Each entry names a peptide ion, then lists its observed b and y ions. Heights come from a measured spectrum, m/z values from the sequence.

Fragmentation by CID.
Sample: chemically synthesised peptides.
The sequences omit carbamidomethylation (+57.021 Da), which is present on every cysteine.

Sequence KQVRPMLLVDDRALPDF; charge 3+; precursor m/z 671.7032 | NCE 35
[257.161, 1] "b2"
[281.113, 18] "y2"
[356.229, 2] "b3"
[378.166, 220] "y3"
[417.211, 1] "y7(2+)"
[427.257, 17] "b7(2+)"
[474.725, 2] "y8(2+)"
[483.799, 33] "b8(2+)"
[491.250, 9] "y4"
[512.330, 9] "b4"
[524.259, 6] "y9(2+)"
[533.334, 52] "b9(2+)"
[562.287, 2] "y5"
[580.801, 16] "y10(2+)"
[590.847, 39] "b10(2+)"
[609.383, 5] "b5"
[637.343, 3] "y11(2+)"
[648.361, 20] "b11(2+)"
[718.388, 10] "y6"
[740.424, 3] "b6"
[751.390, 1] "y13(2+)"
[761.930, 38] "b13(2+)"
[818.472, 999] "b14(2+)"
[829.440, 9] "y14(2+)"
[833.415, 40] "y7"
[853.508, 9] "b7"
[866.998, 1] "b15(2+)"
[878.974, 36] "y15(2+)"
[924.512, 183] "b16(2+)"
[943.004, 210] "y16(2+)"
[948.442, 54] "y8"
[966.592, 19] "b8"
[1047.510, 35] "y9"
[1065.660, 3] "b9"
[1160.595, 5] "y10"
[1180.687, 11] "b10"
[1273.679, 1] "y11"
[1295.714, 1] "b11"
[1501.772, 1] "y13"

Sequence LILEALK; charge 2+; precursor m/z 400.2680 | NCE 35
[147.113, 6] "y1"
[227.175, 292] "b2"
[260.197, 4] "y2"
[287.184, 3] "y5(2+)"
[331.234, 9] "y3"
[340.259, 14] "b3"
[343.726, 3] "y6(2+)"
[460.277, 41] "y4"
[469.302, 4] "b4"
[540.339, 5] "b5"
[573.361, 999] "y5"
[653.423, 11] "b6"
[686.445, 34] "y6"

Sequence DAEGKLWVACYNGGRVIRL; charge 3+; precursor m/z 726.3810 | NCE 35
[251.119, 10] "b5(2+)"
[288.203, 9] "y2"
[316.114, 22] "b3"
[357.243, 25] "y6(2+)"
[373.135, 35] "b4"
[385.753, 17] "y7(2+)"
[401.287, 9] "y3"
[450.235, 12] "b8(2+)"
[500.355, 37] "y4"
[501.230, 56] "b5"
[524.307, 31] "y9(2+)"
[604.322, 108] "y10(2+)"
[614.314, 144] "b6"
[639.840, 229] "y11(2+)"
[647.300, 64] "b11(2+)"
[656.457, 50] "y5"
[689.375, 513] "y12(2+)"
[704.322, 39] "b12(2+)"
[732.832, 10] "b13(2+)"
[761.343, 16] "b14(2+)"
[770.500, 20] "y7"
[782.414, 945] "y13(2+)"
[800.394, 65] "b7"
[838.956, 999] "y14(2+)"
[839.394, 999] "b15(2+)"
[884.542, 22] "y8"
[888.928, 28] "b16(2+)"
[899.462, 40] "b8"
[903.004, 91] "y15(2+)"
[931.515, 371] "y16(2+)"
[945.470, 22] "b17(2+)"
[970.499, 20] "b9"
[996.036, 50] "y17(2+)"
[1023.521, 80] "b18(2+)"
[1031.554, 14] "y18(2+)"
[1047.606, 9] "y9"
[1130.530, 5] "b10"
[1207.636, 7] "y10"
[1278.674, 1] "y11"
[1293.593, 3] "b11"
[1407.636, 1] "b12"
[1464.658, 2] "b13"
[1676.905, 1] "y14"

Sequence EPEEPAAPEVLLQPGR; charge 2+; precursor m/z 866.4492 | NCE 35
[329.193, 254] "y3"
[356.145, 29] "b3"
[456.269, 8] "y8(2+)"
[457.252, 127] "y4"
[485.188, 33] "b4"
[504.795, 13] "y9(2+)"
[540.314, 16] "y10(2+)"
[570.336, 85] "y5"
[582.241, 16] "b5"
[624.359, 218] "y12(2+)"
[653.278, 17] "b6"
[683.420, 126] "y6"
[724.315, 114] "b7"
[753.402, 140] "y14(2+)"
[782.488, 44] "y7"
[801.928, 31] "y15(2+)"
[821.368, 36] "b8"
[911.531, 17] "y8"
[950.410, 18] "b9"
[1008.584, 999] "y9"
[1049.479, 39] "b10"
[1079.621, 216] "y10"
[1150.658, 36] "y11"
[1162.563, 15] "b11"
[1247.711, 295] "y12"
[1275.647, 32] "b12"
[1376.753, 11] "y13"
[1403.705, 70] "b13"
[1500.758, 2] "b14"
[1505.796, 5] "y14"
[1557.780, 4] "b15"